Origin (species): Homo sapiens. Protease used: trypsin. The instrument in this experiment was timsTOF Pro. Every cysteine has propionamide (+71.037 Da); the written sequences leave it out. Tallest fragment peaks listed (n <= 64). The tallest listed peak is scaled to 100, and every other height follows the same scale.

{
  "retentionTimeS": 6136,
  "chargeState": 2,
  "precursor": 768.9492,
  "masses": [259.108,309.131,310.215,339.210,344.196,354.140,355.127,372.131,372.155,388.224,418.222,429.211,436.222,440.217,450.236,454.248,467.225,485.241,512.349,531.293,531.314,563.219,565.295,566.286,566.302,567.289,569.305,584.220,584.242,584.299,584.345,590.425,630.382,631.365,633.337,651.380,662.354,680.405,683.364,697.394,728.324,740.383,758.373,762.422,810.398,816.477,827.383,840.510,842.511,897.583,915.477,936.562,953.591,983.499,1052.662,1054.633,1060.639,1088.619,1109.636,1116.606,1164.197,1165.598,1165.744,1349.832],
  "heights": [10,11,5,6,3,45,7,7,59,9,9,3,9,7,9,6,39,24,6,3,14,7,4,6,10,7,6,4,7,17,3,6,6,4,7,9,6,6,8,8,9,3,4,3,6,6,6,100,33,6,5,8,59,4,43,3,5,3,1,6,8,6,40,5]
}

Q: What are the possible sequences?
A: (ac)-AGNSLVLPIVLWGR
Confidence in the match: 99%

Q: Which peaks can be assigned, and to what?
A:
310.215,int VLP
354.140,b4-H2O+
355.127,b4-NH3+
372.155,b4+
418.222,y3+
467.225,b5-H2O+
485.241,b5+
531.314,y4+
566.286,b6-H2O+
567.289,b6-NH3+
584.299,b6+
630.382,y5+
697.394,b7+
840.510,y7+
936.562,y8-NH3+
953.591,y8+
1052.662,y9+
1165.744,y10+

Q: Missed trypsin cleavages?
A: None were missed.

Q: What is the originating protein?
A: WD repeat-containing protein 7 (WDR7, Q9Y4E6), residues 2 to 15.

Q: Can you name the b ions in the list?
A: b4, b5, b6 and b7.

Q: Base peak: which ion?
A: m/z 840.510, ion y7+, the last 7 residues (PIVLWGR), charge 1+.